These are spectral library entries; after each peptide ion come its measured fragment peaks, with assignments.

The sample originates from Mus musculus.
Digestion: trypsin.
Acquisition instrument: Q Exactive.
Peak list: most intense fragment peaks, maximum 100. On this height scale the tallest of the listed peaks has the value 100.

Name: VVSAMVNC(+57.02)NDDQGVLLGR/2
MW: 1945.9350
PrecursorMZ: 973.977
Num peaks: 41
138.055 30
144.278 3
168.066 8
171.150 26 a2
175.090 4 AM-CO internal
175.119 23 y1
186.076 5
199.144 32 b2
203.085 5 AM internal
204.087 30
231.118 4 MV internal
232.141 62 y2
240.136 7 VSA-H2O internal
245.095 7
258.145 6 VSA internal
268.166 22 b3-H2O
290.117 38 SAM internal
313.187 7
339.204 39 b4-H2O
345.226 35 y3
357.214 10 b4
371.176 10
389.184 43 VSAM internal
412.257 7
458.308 65 y4
460.257 6 a5
470.247 17 b5-H2O
488.254 25 b5
614.402 22 y6
742.458 43 y7
857.488 24 y8
858.477 7
1086.556 24 y10
1246.592 27 y11
1343.617 21 y12-NH3
1360.330 9
1360.627 100 y12
1459.706 60 y13
1460.684 26
1590.745 24 y14
1748.817 9 y16
Estimated confidence: very high, 99%

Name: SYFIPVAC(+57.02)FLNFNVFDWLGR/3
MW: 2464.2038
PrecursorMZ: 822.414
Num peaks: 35
171.114 4 VA internal
175.119 15 y1
186.124 4
197.129 18 PV internal
200.103 4
223.108 83 a2
232.076 5 AC(+57.02) internal
232.140 17 y2
233.165 17
234.123 3 NF-CO internal
251.103 100 b2
262.120 9 NF internal
268.166 26 PVA internal
337.189 4
341.149 4
353.149 9
398.171 63 b3
400.202 5
421.189 7 C(+57.02)FL internal
428.200 7
531.307 65 y4
547.265 5
575.262 5 PVAC(+57.02)F internal
630.292 6
646.329 24 y5
688.352 6 PVAC(+57.02)FL internal
689.349 8
793.400 54 y6
892.472 9 y7
1006.510 20 y8
1153.583 18 y9
1267.627 24 y10
1381.724 7
1528.778 7
1759.826 6
Estimated confidence: very high, 99%